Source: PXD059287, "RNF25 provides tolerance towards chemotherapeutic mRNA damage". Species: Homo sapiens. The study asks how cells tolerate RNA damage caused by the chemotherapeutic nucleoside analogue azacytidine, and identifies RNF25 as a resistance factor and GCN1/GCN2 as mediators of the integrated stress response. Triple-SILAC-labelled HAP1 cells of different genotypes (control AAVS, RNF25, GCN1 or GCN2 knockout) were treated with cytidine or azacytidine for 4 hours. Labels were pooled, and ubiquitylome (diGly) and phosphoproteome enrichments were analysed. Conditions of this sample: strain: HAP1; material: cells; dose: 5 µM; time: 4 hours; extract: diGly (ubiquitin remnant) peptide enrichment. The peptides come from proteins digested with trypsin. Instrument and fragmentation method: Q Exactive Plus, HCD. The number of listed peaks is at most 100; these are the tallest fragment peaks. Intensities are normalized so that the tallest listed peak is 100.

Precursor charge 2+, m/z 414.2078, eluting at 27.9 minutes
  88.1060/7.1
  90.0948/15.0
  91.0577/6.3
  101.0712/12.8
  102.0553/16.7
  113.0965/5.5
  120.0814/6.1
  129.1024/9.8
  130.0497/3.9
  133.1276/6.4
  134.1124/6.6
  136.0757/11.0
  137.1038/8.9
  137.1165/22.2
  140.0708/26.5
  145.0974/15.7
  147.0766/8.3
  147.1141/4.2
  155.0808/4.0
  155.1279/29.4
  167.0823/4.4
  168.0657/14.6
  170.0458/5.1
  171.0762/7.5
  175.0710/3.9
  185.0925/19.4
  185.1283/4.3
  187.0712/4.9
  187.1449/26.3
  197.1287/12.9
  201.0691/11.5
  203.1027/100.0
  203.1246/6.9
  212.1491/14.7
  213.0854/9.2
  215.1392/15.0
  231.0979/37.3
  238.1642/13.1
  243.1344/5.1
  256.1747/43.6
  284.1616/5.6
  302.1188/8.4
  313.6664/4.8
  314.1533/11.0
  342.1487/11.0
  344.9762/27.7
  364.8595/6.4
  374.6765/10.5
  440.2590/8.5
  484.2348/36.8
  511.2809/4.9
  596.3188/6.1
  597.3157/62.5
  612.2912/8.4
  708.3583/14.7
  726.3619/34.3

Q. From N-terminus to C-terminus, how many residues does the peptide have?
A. A total of 7 residues.

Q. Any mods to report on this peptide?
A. Affirmative: a heavy SILAC label on R7.

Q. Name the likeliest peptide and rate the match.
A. TELDSPR[Label:13C(6)15N(4)] 0.90

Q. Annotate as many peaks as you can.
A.
  203.1027 a2
  597.3157 y5
  231.0979 b2
  484.2348 y4
  726.3619 y6
  102.0553 imm(E)
  708.3583 y6-H2O
  213.0854 b2-H2O
  185.1283 y1

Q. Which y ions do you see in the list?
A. y1, y4, y5 and y6.

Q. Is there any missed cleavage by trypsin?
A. Missed sites: 0.

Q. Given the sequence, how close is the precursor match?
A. A theoretical m/z of 414.2103 puts the error at -6.0 ppm.